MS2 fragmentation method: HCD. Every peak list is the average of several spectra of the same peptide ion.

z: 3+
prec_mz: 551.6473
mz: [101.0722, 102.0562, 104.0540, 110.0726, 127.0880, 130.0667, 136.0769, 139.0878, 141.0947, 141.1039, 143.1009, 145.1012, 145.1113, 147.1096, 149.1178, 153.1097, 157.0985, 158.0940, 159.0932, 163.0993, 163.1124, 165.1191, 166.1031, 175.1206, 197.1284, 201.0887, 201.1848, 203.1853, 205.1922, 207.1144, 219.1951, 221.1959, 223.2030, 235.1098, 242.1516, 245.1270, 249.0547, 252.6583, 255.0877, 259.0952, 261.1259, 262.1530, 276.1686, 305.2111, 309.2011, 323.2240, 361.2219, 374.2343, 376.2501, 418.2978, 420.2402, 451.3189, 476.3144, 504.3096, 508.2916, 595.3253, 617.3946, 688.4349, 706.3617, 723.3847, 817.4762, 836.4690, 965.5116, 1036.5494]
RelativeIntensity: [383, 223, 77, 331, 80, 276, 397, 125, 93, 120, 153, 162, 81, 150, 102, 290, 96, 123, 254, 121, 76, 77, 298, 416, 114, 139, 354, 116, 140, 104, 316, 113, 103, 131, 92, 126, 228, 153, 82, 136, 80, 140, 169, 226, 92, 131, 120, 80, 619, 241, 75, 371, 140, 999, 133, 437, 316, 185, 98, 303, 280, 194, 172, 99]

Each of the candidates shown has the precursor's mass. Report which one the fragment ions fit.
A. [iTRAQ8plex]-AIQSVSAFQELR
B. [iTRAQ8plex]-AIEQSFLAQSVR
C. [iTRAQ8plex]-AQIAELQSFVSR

Answer: C, [iTRAQ8plex]-AQIAELQSFVSR. b and y ions matched in the spectrum: 4 for A, 3 for B and 14 for C.

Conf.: very strong, 99%
Matched peaks: imm(Q) at 101.0722, imm(E) at 102.0562, y1-NH3 at 158.0940, y1 at 175.1206, y2-NH3 at 245.1270, y2 at 262.1530, intact tag at 305.2111, y3 at 361.2219, b1 at 376.2501, a2 at 476.3144, b2 at 504.3096, y4 at 508.2916, y5 at 595.3253, b3 at 617.3946, b4 at 688.4349, y6-NH3 at 706.3617, y6 at 723.3847, b5 at 817.4762, y7 at 836.4690, y8 at 965.5116, y9 at 1036.5494